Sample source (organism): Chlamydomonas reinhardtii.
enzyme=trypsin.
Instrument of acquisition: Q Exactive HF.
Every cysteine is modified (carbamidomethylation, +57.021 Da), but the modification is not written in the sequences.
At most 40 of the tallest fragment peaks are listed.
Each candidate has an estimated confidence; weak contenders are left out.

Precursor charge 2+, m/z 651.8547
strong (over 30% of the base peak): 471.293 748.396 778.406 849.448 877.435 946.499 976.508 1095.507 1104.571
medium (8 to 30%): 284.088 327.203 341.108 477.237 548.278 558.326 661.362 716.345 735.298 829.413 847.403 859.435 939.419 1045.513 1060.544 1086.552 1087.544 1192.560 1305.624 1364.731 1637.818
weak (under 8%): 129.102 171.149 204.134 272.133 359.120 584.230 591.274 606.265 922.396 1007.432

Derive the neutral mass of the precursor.
Using (m/z − 1.00728) × 2, the mass is 1301.695 Da.

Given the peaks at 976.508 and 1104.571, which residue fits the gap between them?
The distance between the peaks is 128.063, which fits the residue mass of glutamine (Q), 128.059.

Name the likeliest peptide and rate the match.
VVQVESLASASGR
Estimated probability: 99%

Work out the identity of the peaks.
171.149 a2
327.203 b3
477.237 y5
548.278 y6
661.362 y7
748.396 y8
859.435 y9-H2O
877.435 y9
976.508 y10
1086.552 y11-H2O
1087.544 y11-NH3
1104.571 y11

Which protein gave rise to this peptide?
Fungal lipase-like domain-containing protein (CHLRE_03g155250v5, A0A2K3DVY9), residues 641 to 653.